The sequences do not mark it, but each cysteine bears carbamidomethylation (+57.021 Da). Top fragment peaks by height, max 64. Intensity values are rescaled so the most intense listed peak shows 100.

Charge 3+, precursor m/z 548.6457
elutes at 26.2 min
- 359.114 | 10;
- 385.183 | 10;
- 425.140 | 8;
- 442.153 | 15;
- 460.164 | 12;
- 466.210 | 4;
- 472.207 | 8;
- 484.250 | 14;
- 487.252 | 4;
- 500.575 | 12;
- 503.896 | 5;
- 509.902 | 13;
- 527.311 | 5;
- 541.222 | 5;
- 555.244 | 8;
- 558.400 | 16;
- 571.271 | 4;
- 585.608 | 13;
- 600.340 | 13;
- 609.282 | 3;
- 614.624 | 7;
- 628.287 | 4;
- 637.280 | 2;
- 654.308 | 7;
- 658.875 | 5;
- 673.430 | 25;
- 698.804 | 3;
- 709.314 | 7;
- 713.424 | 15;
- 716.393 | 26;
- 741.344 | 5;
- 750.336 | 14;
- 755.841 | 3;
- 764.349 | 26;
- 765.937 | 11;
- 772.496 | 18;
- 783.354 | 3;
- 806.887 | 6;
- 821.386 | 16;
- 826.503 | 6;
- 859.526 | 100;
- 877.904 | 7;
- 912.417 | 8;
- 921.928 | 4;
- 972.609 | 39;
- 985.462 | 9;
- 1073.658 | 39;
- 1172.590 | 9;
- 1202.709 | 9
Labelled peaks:
  558.400 y_5
  571.271 b_5
  654.308 b_6-H2O
  658.875 y_12(2+)
  673.430 y_6
  716.393 y_13(2+)
  765.937 y_14(2+)
  772.496 y_7
  859.526 y_8
  972.609 y_9
  1073.658 y_10
  1202.709 y_11
Leading candidate: IVDNETISVDGKLIK
Assignment confidence: 0.99
Next best: none close
Chemical formula: C72H126N18O25; Monoisotopic mass: 1642.9142 Da; Bonds covered: 10 of 14; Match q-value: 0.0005; Observed mass: 1642.915 Da; Order not fixed by the main ion series: G11-K15

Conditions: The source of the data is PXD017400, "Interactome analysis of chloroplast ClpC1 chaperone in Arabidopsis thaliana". Source species: Arabidopsis thaliana. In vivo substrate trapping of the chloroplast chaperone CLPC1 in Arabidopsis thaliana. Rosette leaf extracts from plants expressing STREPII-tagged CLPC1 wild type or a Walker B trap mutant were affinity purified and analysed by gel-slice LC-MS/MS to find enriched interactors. Experimental condition: material: rosette leaf, StrepTactin affinity eluate. Protease: trypsin. For these measurements the instrument was Q Exactive.